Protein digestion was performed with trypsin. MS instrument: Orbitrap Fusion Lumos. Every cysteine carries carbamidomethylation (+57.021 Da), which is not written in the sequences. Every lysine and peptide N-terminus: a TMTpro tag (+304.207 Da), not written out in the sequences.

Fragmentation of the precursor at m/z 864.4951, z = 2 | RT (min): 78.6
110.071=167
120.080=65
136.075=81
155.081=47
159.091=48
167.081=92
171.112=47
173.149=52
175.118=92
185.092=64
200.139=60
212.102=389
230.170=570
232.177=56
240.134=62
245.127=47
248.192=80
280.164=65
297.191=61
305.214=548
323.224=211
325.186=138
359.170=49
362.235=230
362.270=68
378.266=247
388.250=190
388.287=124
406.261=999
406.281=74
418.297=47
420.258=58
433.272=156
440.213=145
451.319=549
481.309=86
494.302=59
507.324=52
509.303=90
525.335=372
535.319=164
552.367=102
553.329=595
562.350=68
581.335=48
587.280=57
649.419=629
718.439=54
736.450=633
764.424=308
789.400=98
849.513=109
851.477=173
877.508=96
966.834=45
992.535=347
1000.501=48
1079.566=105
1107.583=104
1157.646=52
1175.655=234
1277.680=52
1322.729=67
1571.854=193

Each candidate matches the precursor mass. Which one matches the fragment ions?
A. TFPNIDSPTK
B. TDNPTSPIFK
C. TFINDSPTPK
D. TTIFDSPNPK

(A)
The counts of b and y ions that match are 13 for A, 4 for B, 8 for C and 4 for D.

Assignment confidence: very strong, 99%
Matched peaks:
- y1, 451.319
- y2, 552.367
- y3, 649.419
- y4, 736.450
- y5, 851.477
- y8, 1175.655
- y9, 1322.729
- b1, 406.261
- b2, 553.329
- b4, 764.424
- b5, 877.508
- b6, 992.535
- b7, 1079.566
- y4-H2O, 718.439
- y8-H2O, 1157.646
- b2-H2O, 535.319
- a1, 378.266
- a2, 525.335
- a5, 849.513
- SP-H2O internal, 167.081
- SP internal, 185.092
- PN internal, 212.102
- FP internal, 245.127
- PNI internal, 325.186
- FPN internal, 359.170
- PNID internal, 440.213
- Imm-F, 120.080
- tag ion, 305.214